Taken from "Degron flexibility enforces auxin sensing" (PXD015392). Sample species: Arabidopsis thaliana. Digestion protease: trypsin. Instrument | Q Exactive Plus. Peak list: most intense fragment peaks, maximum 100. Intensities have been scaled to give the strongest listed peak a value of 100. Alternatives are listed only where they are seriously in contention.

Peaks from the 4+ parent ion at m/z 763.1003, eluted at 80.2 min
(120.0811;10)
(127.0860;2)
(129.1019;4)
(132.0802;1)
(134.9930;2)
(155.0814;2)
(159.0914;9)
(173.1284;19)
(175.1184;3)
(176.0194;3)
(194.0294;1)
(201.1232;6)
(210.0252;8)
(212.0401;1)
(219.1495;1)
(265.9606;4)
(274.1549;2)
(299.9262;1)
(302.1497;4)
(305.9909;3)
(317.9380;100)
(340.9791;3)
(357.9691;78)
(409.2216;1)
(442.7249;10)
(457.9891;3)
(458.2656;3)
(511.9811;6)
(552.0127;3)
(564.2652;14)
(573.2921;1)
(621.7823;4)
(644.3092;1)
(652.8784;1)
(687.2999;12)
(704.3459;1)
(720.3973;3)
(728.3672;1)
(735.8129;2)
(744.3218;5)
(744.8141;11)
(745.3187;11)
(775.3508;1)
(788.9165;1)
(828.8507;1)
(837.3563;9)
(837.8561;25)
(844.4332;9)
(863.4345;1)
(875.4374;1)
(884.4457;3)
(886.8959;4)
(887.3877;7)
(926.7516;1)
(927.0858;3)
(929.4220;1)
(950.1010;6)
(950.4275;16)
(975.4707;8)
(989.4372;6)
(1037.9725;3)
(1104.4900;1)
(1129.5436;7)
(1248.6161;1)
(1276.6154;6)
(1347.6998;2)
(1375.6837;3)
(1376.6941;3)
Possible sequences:
1) TVAGPRFDMPGFVWN(+0.98)MDQDSTMRFSR (almost certain)
Theoretical neutral mass: 3048.3681 Da
Precursor error: +1.3 ppm
Matched intensity: 46%
Bond coverage: 15 of 25
From protein: Protein TRANSPORT INHIBITOR RESPONSE 1 (TIR1, Q570C0)
Location: 561-586
Taxon: Arabidopsis thaliana
Order taken from the database: T1-V2, G4-D8, Q18-D19, S20-R23, F24-S25
Fragment ions: imm F (120.08); internal-GP-CO (127.09); internal-GP (155.08); imm W (159.09); a2+ (173.13); y1+ (175.12); b2+ (201.12); y4-H2O++ (274.15); internal-PGF (302.15); y3+ (409.22); y7++ (442.72); y9++ (564.27); y10++ (621.78); y11++ (687.30); y12-H2O++ (735.81); y12++ (744.81); y12++ isotope (745.32); y13-H2O++ (828.85); y13++ (837.86); b8+ (844.43); y7+ (884.45); y14++ (887.39); y23+++ (926.75); y23+++ isotope (927.09); y24+++ (950.43); b9+ (975.47); y16++ (989.44); y17++ (1037.97); b11+ (1129.54); a12+ (1248.62); b12+ (1276.62); b13+ (1375.68); b13+ isotope (1376.69)